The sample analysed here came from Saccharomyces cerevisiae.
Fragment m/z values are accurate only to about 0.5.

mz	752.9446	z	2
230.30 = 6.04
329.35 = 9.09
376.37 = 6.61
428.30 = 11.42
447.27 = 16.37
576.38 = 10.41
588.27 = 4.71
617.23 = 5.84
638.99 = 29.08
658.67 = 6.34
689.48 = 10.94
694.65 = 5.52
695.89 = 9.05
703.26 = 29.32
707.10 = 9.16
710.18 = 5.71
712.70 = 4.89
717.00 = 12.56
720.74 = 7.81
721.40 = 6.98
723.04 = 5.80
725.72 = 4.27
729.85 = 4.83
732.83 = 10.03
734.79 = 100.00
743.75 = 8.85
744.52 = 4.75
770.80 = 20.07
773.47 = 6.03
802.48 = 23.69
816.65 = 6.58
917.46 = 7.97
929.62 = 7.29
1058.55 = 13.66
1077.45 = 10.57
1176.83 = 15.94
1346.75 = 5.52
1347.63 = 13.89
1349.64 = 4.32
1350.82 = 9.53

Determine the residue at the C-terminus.
Lysine, K.

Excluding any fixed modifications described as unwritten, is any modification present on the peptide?
Yep: a TMT 6/10/11-plex tag on the N-terminus, carbamidomethylation on C3 and a TMT 6/10/11-plex tag on K9.

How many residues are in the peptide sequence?
9 residues.

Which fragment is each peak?
376.37 y1, 447.27 y2, 576.38 y3, 689.48 y4, 802.48 y5, 917.46 y6, 1077.45 y7, 1176.83 y8, 329.35 b1, 428.30 b2, 588.27 b3, 703.26 b4, 816.65 b5, 929.62 b6, 1058.55 b7, 743.75 prec-18^2

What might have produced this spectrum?
(tmt)-VVC(cam)DLIEAK(tmt) - near certain, 99%

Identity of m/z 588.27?
Ion: b3. m/z: 588.27. Corresponds to the first 3 residues (VVC), charge 1+.

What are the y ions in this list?
y1, y2, y3, y4, y5, y6, y7 and y8.

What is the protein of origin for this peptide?
Myosin-3 (MYO3, P36006), residues 466 to 474.

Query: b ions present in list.
b1, b2, b3, b4, b5, b6 and b7.